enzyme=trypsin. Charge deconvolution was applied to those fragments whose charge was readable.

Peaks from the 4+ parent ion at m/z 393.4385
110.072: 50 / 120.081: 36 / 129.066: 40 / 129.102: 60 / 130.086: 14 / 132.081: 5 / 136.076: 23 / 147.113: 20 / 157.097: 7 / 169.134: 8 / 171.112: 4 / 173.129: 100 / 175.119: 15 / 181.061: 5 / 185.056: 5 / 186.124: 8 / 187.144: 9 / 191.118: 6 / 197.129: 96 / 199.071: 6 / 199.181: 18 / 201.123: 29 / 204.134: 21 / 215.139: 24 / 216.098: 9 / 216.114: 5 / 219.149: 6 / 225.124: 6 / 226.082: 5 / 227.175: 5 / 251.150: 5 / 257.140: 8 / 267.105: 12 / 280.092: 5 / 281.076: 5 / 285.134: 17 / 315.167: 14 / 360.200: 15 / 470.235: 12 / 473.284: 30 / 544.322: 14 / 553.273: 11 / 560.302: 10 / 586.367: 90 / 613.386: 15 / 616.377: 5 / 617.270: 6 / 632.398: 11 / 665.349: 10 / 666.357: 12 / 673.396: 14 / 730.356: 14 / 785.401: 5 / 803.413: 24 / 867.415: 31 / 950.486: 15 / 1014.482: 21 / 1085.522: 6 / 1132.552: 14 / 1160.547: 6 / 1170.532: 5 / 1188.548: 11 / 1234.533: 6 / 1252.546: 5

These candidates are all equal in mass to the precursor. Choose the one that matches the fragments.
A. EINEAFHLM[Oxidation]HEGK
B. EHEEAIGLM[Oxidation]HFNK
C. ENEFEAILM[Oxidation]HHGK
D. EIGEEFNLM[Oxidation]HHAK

Candidate A.

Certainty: almost certain
Ions assigned:
110.072 → imm. H
120.081 → imm. F
129.102 → y_1-H2O
130.086 → y_1-NH3
147.113 → y_1
186.124 → y_2-H2O
204.134 → y_2
215.139 → a_2
225.124 → b_2-H2O
315.167 → y_3-H2O
470.235 → y_4
553.273 → y_5-CH4SO
617.270 → y_5
666.357 → y_6-CH4SO
730.356 → y_6
803.413 → y_7-CH4SO
867.415 → y_7
950.486 → y_8-CH4SO
1014.482 → y_8
1085.522 → y_9